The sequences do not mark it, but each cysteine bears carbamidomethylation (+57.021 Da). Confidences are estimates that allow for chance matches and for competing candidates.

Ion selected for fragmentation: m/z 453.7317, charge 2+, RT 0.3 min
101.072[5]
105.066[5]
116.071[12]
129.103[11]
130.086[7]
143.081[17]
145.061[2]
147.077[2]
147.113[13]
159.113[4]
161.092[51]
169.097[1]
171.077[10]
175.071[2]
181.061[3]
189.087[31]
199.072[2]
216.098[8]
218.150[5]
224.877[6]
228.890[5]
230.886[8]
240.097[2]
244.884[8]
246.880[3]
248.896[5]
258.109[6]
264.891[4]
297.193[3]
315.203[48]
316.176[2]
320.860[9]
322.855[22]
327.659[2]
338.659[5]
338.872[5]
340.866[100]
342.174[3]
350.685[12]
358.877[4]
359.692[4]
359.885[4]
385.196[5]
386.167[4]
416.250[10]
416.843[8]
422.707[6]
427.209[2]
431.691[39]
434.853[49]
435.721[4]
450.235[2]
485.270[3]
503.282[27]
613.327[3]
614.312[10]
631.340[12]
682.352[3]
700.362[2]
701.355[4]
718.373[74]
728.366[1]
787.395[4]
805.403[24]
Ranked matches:
1. TSSQSTPAK (confidence 99%)
Chemical formula: C36H63N11O16; Theoretical neutral mass: 905.4454 Da; Neutral mass: 905.449 Da
Annotated peaks:
- imm. Q, 101.072
- y1-18, 129.103
- y1-17, 130.086
- internal SS-28, 147.077
- y1, 147.113
- a2, 161.092
- internal PA, 169.097
- b2-18, 171.077
- internal SS, 175.071
- b2, 189.087
- internal SQ, 216.098
- y2, 218.150
- b3-18, 258.109
- y3-18, 297.193
- y3, 315.203
- y6(2+), 316.176
- y7-18(2+), 350.685
- y7(2+), 359.692
- b4-18, 386.167
- y4, 416.250
- y5-18, 485.270
- y5, 503.282
- y6-18, 613.327
- y6-17, 614.312
- y6, 631.340
- y7-18, 700.362
- y7, 718.373
- y8-18, 787.395
- y8, 805.403

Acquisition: The origin of the sample is Homo sapiens. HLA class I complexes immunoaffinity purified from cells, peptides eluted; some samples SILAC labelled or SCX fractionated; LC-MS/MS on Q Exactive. Sample details: strain: SUP-B15; material: cells; extract: HLA class I bound peptides (immunoprecipitation); method: Q Exactive. The spectra were recorded with HCD fragmentation.